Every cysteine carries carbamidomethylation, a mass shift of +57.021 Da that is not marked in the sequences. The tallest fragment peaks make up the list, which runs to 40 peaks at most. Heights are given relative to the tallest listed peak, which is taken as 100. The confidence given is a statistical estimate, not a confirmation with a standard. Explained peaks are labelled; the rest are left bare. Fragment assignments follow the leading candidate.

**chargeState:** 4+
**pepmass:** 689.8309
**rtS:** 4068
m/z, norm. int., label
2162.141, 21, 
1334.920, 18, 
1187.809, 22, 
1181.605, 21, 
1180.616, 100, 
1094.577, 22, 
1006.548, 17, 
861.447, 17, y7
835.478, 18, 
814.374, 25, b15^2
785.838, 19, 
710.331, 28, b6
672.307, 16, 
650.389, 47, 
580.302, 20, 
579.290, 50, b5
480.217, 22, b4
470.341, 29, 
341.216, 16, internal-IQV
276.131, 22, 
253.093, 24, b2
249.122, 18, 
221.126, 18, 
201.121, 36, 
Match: HDVQVMIEGPGHVPMHMIQVNMEK
Probability: 0.90
Calculated monoisotopic mass: 2755.3067 Da
Share of listed intensity explained: 28%
Cleavages seen: 6 of 23
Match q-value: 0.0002
Protein's organism: Nitrospira moscoviensis
Measured neutral mass: 2755.294 Da
Order not fixed by the main ion series: H1-D2, V3-Q4, I7-M15, H16-M17, I18-K24

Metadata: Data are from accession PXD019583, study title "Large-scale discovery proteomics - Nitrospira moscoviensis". This one is from Nitrospira moscoviensis. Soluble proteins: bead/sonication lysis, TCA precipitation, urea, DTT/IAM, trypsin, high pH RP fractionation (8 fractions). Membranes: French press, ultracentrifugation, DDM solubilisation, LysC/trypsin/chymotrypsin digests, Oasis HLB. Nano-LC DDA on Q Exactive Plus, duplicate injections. Sample details: run type: fraction series; strain: M-1; genome: NZ_CP011801.1; material: cells; medium: NOB mineral salts medium with nitrite; setting: membrane bioreactor, steady state; extract: soluble protein fraction, high pH reversed-phase fractionated; fraction: high pH fraction 8. The protease here was trypsin.